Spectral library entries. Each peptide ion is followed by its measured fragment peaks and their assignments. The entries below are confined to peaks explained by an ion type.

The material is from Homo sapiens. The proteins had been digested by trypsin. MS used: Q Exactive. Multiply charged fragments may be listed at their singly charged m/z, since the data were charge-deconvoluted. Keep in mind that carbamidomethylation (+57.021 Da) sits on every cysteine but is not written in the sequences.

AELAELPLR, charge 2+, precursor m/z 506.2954
<peaks>
(157.135, 17) <int(LA-CO)>
(158.093, 8) <y1-NH3>
(173.093, 80) <a2>
(175.120, 47) <y1>
(183.150, 16) <int(LP-CO)>
(185.130, 16) <int(LA)>
(201.088, 86) <b2>
(211.145, 15) <int(LP)>
(215.141, 11) <int(EL-CO)>
(225.124, 5) <int(EL-H2O)>
(243.135, 4) <int(EL)>
(271.179, 7) <y2-NH3>
(296.162, 6) <b3-H2O>
(314.174, 22) <b3>
(368.232, 48) <y3-NH3>
(385.258, 36) <y3>
(481.317, 4) <y4-NH3>
(498.343, 60) <y4>
(609.376, 9) <y5-H2O>
(627.388, 55) <y5>
(681.401, 3) <y6-NH3>
(698.425, 100) <y6>
(811.509, 67) <y7>
</peaks>
Est. probability: 99%

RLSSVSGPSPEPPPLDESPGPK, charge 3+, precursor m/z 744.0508
<peaks>
(129.103, 13) <y1-H2O>
(130.087, 5) <y1-NH3>
(147.114, 7) <y1>
(155.082, 5) <int(GP)>
(157.098, 4) <int(PS-CO)>
(167.083, 4) <int(PS-H2O)>
(167.120, 3) <int(PP-CO)>
(173.130, 3) <int(LS-CO)>
(183.151, 12) <int(PL-CO)>
(185.093, 3) <int(PS)>
(187.109, 4) <int(SV)>
(195.114, 6) <int(PP)>
(199.109, 12) <int(PE-CO)>
(201.125, 3) <int(LS)>
(209.094, 8) <int(PE-H2O)>
(211.145, 3) <int(PL)>
(227.104, 26) <int(PE)>
(242.115, 2) <int(SGP)>
(244.167, 8) <y2>
(301.189, 3) <y3>
(324.158, 3) <int(PEP)>
(398.242, 20) <y4>
(423.228, 3) <int(PPLD)>
(485.274, 5) <y5>
(515.333, 3) <a5>
(543.330, 4) <b5>
(552.270, 4) <int(PPLDE)>
(614.318, 7) <y6>
(630.368, 7) <b6>
(639.307, 3) <int(PPLDES)>
(687.383, 22) <b7>
(729.345, 11) <y7>
(842.432, 6) <y8>
(843.470, 12) <a9>
(853.458, 11) <b9-H2O>
(871.469, 25) <b9>
(939.485, 56) <y9>
(1036.538, 100) <y10>
(1069.576, 30) <a11>
(1079.553, 4) <b11-H2O>
(1097.568, 50) <b11>
(1133.593, 57) <y11>
</peaks>
Est. probability: 99%

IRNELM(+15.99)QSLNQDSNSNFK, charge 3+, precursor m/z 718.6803
<peaks>
(120.082, 48) <imm F>
(129.103, 73) <y1-H2O>
(130.087, 30) <y1-NH3>
(147.114, 50) <y1>
(294.183, 22) <y2>
(311.174, 9) <int(QSL-H2O)>
(329.185, 9) <int(QSL)>
(387.204, 10) <b6 2+>
(408.228, 28) <y3>
(478.237, 13) <y4-NH3>
(485.286, 21) <a4>
(494.752, 9) <b8 2+>
(495.258, 37) <y4>
(513.283, 78) <b4>
(626.368, 100) <b5>
(696.337, 56) <y6>
(709.405, 25) <b6-CH4SO>
(773.402, 91) <b6>
(811.363, 60) <y7>
(837.465, 36) <b7-CH4SO>
(901.456, 15) <b7>
(922.398, 29) <y8-NH3>
(970.487, 31) <b8-H2O>
(988.493, 30) <b8>
(1036.438, 18) <y9-NH3>
(1053.463, 41) <y9>
(1166.551, 13) <y10>
</peaks>
Est. probability: 99%

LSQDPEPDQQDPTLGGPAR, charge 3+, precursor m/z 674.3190
<peaks>
(158.093, 7) <y1-NH3>
(173.130, 11) <a2>
(175.120, 23) <y1>
(201.125, 11) <b2>
(212.105, 5) <int(GGP)>
(246.158, 17) <y2>
(326.185, 5) <y3-NH3>
(331.126, 14) <int(SQD)>
(341.148, 15) <int(QDP)>
(383.208, 4) <y4-NH3>
(400.233, 8) <y4>
(439.186, 4) <int(DPEP)>
(440.227, 4) <y5-NH3>
(444.211, 14) <b4>
(457.255, 45) <y5>
(469.208, 7) <int(PDQQ)>
(570.340, 23) <y6>
(584.235, 23) <int(PDQQD)>
(670.308, 8) <b6>
(671.392, 18) <y7>
(750.430, 13) <y8-H2O>
(768.442, 100) <y8>
(883.471, 13) <y9>
(1011.525, 5) <y10>
</peaks>
Est. probability: 90%